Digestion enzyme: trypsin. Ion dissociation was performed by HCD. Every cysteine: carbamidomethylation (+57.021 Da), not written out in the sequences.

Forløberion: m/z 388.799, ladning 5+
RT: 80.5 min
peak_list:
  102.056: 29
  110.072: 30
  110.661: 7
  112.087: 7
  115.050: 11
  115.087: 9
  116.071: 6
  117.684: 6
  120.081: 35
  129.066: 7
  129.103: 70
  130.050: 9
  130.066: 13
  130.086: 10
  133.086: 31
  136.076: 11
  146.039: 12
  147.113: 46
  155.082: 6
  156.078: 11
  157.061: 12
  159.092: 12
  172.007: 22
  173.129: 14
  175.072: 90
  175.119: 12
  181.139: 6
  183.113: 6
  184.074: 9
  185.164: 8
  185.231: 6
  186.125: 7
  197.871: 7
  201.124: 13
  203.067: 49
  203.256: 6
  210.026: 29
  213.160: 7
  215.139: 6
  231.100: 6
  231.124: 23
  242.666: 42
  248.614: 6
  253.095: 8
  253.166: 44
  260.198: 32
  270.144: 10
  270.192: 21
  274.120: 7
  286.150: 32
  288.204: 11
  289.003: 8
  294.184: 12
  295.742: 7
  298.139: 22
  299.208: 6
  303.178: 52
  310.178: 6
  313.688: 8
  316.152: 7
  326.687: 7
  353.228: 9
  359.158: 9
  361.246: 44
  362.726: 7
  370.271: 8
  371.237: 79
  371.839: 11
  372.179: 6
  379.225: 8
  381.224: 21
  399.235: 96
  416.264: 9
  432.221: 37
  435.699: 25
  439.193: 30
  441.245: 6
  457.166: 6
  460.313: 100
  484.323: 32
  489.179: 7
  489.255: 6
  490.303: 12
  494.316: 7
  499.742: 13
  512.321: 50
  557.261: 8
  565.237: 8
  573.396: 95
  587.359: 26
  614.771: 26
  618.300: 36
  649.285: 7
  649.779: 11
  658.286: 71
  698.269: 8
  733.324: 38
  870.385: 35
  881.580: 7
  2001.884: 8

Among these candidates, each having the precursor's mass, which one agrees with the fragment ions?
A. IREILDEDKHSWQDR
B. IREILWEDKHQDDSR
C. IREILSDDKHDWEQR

Candidate C, IREILSDDKHDWEQR.

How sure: very high, 99%
What each peak is:
b3 399.24
a3 371.24
y10^2 658.29
y2 303.18
b4 512.32
b2-NH3 253.17
y5 733.32
y3 432.22
y4 618.30
y6 870.39
a4 484.32
y2-NH3 286.15
y10^3 439.19
imm(H) 110.07
imm(E) 102.06
y9^2 614.77
y6^2 435.70
int(LSD-H2O) 298.14
b2 270.19
b3-H2O 381.22
y7^2 499.74
y1 175.12
imm(W) 159.09
y10-NH3^2 649.78
y8^3 371.84
int(DDK) 359.16
y8^2 557.26
int(LSD) 316.15
imm(R-NH3) 112.09
y10-H2O^2 649.29